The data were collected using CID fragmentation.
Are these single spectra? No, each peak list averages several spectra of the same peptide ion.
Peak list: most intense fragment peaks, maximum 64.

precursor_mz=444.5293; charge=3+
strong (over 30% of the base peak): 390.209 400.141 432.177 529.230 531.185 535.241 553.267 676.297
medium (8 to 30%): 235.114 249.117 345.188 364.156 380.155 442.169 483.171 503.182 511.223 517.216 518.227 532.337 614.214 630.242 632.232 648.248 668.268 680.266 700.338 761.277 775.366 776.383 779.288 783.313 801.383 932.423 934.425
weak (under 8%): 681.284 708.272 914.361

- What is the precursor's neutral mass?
  The expression (m/z − 1.00728) × 3 evaluates to 1330.566 Da.

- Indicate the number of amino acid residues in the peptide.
  Number of residues: 10.

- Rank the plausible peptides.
  * MMHMTFYWGK (0.99)

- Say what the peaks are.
  249.117 -> int TF, 380.155 -> int MTF, 390.209 -> y3, 400.141 -> b3, 503.182 -> a4, 517.216 -> int HMTF, 531.185 -> b4, 535.241 -> y8²⁺, 553.267 -> y4, 614.214 -> b5-H2O, 632.232 -> b5, 700.338 -> y5, 761.277 -> b6-H2O, 779.288 -> b6, 801.383 -> y6, 932.423 -> y7

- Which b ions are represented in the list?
  b3, b4, b5 and b6.

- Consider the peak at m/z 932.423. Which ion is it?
  m/z 932.423, ion y7, the last 7 residues (MTFYWGK), charge 1+.

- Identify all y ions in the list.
  y3, y4, y5, y6, y7 and y8.